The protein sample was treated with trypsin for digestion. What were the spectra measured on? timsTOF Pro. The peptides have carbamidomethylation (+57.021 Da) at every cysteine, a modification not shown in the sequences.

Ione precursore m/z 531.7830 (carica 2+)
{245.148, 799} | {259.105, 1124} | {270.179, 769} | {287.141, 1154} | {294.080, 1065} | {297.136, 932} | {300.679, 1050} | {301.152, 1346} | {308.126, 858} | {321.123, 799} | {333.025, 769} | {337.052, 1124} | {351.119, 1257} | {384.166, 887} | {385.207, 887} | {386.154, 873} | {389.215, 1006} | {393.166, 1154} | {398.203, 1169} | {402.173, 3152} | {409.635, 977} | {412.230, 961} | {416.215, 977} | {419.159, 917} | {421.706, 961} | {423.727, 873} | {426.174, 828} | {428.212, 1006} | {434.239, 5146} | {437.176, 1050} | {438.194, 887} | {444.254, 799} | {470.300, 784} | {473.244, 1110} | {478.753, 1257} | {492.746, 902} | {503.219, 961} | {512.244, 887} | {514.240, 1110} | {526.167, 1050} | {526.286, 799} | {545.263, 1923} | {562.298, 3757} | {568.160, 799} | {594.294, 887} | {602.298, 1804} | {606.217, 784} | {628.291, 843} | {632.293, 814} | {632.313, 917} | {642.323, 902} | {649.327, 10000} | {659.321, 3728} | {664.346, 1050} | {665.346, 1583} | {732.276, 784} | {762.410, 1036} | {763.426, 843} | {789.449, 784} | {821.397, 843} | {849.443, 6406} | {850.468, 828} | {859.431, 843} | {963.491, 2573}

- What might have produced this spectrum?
  1. VNSLSQWTK: 99%

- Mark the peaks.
  301.15 -> b3, 416.22 -> y7-18(2+), 434.24 -> y3, 473.24 -> y8-18(2+), 545.26 -> y4-17, 562.30 -> y4, 632.31 -> y5-17, 649.33 -> y5, 762.41 -> y6, 849.44 -> y7, 963.49 -> y8